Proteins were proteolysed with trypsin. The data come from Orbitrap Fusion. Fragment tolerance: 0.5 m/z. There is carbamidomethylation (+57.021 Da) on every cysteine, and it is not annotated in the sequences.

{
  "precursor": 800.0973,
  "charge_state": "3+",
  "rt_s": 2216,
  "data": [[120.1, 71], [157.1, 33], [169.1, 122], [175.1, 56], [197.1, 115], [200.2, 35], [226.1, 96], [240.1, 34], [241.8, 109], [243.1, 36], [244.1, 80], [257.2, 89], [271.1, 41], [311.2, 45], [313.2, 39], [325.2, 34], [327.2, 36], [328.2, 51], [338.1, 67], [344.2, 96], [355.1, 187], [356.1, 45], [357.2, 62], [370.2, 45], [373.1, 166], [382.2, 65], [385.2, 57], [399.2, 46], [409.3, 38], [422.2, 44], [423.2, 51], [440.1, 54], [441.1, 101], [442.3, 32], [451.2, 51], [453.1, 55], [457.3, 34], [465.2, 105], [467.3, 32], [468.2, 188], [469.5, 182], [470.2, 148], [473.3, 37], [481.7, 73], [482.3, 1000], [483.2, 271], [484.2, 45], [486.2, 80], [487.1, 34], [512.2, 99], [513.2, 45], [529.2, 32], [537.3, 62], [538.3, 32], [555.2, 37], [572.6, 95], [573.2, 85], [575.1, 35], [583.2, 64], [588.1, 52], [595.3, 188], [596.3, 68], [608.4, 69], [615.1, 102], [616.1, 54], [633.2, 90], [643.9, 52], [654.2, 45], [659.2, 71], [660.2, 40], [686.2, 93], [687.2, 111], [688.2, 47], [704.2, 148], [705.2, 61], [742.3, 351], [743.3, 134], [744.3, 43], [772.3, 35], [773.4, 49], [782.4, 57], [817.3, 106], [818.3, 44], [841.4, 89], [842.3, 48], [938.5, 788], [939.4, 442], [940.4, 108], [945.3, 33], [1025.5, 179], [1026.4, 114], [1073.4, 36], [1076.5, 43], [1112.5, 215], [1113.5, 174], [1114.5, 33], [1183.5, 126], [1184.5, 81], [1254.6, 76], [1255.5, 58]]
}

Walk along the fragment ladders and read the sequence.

Since the precursor at m/z 800.0973 has charge 3+, its neutral mass is 2397.270 Da.

The y-ion series, read from the C-terminus, with a start of 19.018 (water plus a proton):
y1 175.1: +156.1 = R
y3 385.2: +210.1 = a gap (could be L/I + P, in either order)
y4 482.3: +97.1 = P
y5 595.3: +113.0 = L/I
y6 742.3: +147.0 = F
y7 841.4: +99.1 = V
y8 938.5: +97.1 = P
y9 1025.5: +87.0 = S
y11 1183.5: +158.0 = a gap (could be A + S, or G + T, in either order)
y12 1254.6: +71.1 = A
Last y -> MH+ (whole peptide): 1143.7 = an unresolved gap

b ladder (N-terminus first), start = proton (1.007):
b2 244.1: +243.1 = a gap (could be D + K/Q, or E + N, or G + W, or R + S, in either order)
b3 373.1: +129.0 = E
b4 486.2: +113.1 = L/I
b5 633.2: +147.0 = F
b6 704.2: +71.0 = A
b7 817.3: +113.1 = L/I
b8 945.3: +128.0 = K/Q
b9 1073.4: +128.1 = K/Q

Given the precursor mass, the b ion at 1073.4 and the y ion at 1254.6 break bonds that are 71.3 apart: A

Together the steps give [gap 243.1]ELFAL(K/Q)(K/Q)AA[gap 158.0]SPVFLP[gap 210.1]R, with each open stretch written as its mass. L = Leu or Ile.

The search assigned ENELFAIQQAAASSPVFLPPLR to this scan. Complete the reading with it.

243.1: EN, 243.086 by calculation
158.0: AS, 158.069 by calculation
210.1: PL, 210.137 by calculation
Whole peptide: calculated 2397.269 Da, measured 2397.270.

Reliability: firm
Assigned peaks: y1 175.1 | y4 2+ 241.8 | b2 244.1 | b3 373.1 | y3 385.2 | y4-NH3 465.2 | b4-H2O 468.2 | y4 482.3 | y4 13C 483.2 | b4 486.2 | b4 13C 487.1 | y5 595.3 | y5 13C 596.3 | b5-H2O 615.1 | b5 633.2 | b6-H2O 686.2 | b13 2+ or b6-NH3 687.2 | b6 704.2 | b6 13C 705.2 | y6 742.3 | y6 13C 743.3 | b7 817.3 | b7 13C 818.3 | y7 841.4 | y7 13C 842.3 | y8 938.5 | y8 13C 939.4 | b8 945.3 | y9 1025.5 | y9 13C 1026.4 | b9 1073.4 | y10 or b21 2+ 1112.5 | y11 1183.5 | y11 13C 1184.5 | y12 1254.6 | y12 13C 1255.5